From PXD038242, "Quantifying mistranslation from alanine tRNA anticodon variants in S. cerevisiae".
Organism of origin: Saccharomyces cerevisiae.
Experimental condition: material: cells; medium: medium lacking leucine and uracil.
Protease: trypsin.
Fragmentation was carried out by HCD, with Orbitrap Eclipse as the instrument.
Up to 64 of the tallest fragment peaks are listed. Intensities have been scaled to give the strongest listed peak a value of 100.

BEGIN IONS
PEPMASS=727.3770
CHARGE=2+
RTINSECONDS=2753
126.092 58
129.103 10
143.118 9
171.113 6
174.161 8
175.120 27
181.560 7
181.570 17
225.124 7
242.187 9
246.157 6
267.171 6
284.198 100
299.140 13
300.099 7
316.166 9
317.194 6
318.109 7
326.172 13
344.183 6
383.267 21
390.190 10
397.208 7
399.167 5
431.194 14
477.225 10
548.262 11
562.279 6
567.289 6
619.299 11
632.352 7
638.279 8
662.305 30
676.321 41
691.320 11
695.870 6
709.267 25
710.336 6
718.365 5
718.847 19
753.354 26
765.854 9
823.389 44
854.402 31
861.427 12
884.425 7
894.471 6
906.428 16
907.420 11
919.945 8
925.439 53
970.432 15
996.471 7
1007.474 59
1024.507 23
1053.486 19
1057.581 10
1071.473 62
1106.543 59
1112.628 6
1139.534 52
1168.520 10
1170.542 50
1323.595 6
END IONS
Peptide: LK(ac)VTM(ox)FGAAC(cam)AAR
Posterior probability: 90%
Alternative assignments: -
Modified residues: acetylation on K2, oxidation on M5 and carbamidomethylation on C10; Calculated monoisotopic mass: 1452.7217 Da; Share of listed intensity explained: 52%; Cleavages seen: 11 of 12; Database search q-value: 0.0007; Measured neutral mass: 1452.739 Da; Order not fixed by the main ion series: L1-K2
Annotated peaks:
  126.092 Imm-K(ac)-NH3
  143.118 Imm-K(ac)
  175.120 y1
  246.157 y2
  267.171 b2-NH3
  284.198 b2
  317.194 y3
  383.267 b3
  477.225 y4
  548.262 y5
  619.299 y6
  676.321 y7
  718.365 precursor-H2O(2+)
  823.389 y8
  906.428 y9-CH4SO
  970.432 y9
  1007.474 y10-CH4SO
  1071.473 y10
  1106.543 y11-CH4SO
  1170.542 y11